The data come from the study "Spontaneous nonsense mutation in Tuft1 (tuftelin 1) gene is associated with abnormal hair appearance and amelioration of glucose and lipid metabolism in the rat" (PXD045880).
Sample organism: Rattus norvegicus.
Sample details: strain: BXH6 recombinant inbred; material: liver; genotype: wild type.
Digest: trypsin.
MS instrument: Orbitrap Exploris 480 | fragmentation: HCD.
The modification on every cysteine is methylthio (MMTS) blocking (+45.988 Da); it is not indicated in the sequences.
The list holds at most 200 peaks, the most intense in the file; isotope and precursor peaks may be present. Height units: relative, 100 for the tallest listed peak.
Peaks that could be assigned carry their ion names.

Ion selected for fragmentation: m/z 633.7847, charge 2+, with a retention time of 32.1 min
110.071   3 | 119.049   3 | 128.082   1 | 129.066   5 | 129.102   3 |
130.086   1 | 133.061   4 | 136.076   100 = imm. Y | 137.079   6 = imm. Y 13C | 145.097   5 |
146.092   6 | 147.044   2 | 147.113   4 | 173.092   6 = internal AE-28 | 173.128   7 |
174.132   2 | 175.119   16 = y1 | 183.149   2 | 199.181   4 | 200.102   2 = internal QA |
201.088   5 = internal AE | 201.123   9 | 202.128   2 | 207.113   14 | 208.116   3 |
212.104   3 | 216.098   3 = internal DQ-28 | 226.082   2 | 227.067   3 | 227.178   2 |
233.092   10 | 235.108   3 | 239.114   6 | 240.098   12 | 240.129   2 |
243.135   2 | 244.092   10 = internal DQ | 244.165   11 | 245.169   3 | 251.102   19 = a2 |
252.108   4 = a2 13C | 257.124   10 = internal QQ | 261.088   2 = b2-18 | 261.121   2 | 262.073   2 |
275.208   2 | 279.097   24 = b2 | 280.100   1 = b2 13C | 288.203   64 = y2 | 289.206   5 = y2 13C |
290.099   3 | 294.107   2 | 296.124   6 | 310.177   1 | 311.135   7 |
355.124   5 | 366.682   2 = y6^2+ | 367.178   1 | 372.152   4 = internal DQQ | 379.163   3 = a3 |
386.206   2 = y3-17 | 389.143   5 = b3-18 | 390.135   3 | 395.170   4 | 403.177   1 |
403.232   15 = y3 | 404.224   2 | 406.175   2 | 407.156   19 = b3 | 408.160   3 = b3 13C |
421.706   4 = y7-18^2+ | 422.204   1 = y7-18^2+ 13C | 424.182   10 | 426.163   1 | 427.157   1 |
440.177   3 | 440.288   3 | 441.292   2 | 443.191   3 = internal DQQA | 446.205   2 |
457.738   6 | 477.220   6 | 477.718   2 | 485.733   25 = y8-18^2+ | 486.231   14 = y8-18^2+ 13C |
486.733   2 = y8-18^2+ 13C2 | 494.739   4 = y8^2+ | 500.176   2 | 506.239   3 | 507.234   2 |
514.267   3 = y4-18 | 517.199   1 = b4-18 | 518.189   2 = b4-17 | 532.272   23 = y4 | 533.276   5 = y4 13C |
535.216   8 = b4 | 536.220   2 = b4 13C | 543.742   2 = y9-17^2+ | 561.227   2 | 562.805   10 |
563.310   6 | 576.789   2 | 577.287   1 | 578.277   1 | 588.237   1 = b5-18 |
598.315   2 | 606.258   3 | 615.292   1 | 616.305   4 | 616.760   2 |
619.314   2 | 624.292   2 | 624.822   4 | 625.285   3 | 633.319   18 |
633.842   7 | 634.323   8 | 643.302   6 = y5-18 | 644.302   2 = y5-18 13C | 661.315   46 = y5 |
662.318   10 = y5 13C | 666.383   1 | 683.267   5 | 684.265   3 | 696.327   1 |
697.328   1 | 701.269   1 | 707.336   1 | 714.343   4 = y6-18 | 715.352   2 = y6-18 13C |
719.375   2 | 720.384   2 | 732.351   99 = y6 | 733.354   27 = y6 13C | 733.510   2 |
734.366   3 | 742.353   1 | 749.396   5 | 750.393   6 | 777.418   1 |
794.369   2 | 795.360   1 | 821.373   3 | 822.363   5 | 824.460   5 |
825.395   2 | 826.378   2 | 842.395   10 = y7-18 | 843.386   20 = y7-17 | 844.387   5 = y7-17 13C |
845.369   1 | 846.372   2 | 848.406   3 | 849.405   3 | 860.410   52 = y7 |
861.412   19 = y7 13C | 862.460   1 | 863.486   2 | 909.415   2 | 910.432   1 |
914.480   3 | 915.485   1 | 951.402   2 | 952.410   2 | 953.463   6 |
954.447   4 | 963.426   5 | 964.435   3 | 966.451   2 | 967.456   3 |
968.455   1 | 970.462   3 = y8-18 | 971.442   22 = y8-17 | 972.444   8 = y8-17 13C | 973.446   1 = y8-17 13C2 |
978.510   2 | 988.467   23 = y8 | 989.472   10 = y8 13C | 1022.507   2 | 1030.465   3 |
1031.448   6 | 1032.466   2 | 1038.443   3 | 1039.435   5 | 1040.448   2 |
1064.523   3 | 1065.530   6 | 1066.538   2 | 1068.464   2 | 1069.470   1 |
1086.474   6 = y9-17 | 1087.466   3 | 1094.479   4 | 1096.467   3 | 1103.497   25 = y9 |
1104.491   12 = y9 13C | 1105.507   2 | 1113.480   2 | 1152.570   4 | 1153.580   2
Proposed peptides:
- YDQQAEEDLR - 99%
Modified residues: none
Molecular formula: C52H79N15O22
Calculated mass: 1265.5524 Da
Error: +1.9 ppm
Cleavages seen: 9 of 9
Measured neutral mass: 1265.555 Da
Residues the ladder does not order: none